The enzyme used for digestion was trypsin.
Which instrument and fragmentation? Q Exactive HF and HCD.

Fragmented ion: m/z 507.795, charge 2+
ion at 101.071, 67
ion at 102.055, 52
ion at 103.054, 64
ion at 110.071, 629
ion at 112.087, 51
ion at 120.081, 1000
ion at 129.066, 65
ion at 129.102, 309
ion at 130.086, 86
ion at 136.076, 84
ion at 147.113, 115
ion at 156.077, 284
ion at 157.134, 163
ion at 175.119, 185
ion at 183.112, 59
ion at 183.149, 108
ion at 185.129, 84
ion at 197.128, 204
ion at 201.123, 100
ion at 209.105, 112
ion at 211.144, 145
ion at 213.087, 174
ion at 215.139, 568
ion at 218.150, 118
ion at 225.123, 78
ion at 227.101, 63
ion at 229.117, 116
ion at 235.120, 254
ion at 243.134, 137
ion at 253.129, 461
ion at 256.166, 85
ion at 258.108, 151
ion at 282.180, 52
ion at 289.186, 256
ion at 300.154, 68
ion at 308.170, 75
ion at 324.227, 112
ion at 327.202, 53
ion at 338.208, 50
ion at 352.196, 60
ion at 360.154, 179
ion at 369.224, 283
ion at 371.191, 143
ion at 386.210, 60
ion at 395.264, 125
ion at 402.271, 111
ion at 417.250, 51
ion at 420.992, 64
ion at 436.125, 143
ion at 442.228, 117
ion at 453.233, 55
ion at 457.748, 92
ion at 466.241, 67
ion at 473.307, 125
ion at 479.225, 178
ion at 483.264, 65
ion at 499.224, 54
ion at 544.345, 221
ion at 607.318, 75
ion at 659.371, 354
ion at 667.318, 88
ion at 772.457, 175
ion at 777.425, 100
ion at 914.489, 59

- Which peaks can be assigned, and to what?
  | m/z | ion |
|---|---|
| 147.113 | y1 |
| 218.150 | y2 |
| 289.186 | y3 |
| 402.271 | y4 |
| 473.307 | y5 |
| 544.345 | y6 |
| 659.371 | y7 |
| 772.457 | y8 |
| 243.134 | b2 |
| 129.102 | y1-H2O |
| 130.086 | y1-NH3 |
| 201.123 | y2-NH3 |
| 225.123 | b2-H2O |
| 338.208 | b3-H2O |
| 453.233 | b4-H2O |
| 102.055 | a1 |
| 215.139 | a2 |
| 256.166 | AAI internal |
| 258.108 | DAA internal |
| 300.154 | LDA internal |
| 327.202 | AAIA internal |
| 371.191 | LDAA internal |

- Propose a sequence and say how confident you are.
  1. ELLDAAIAAK [very strong, 99%]

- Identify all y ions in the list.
  y1, y2, y3, y4, y5, y6, y7 and y8.

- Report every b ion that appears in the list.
  b2.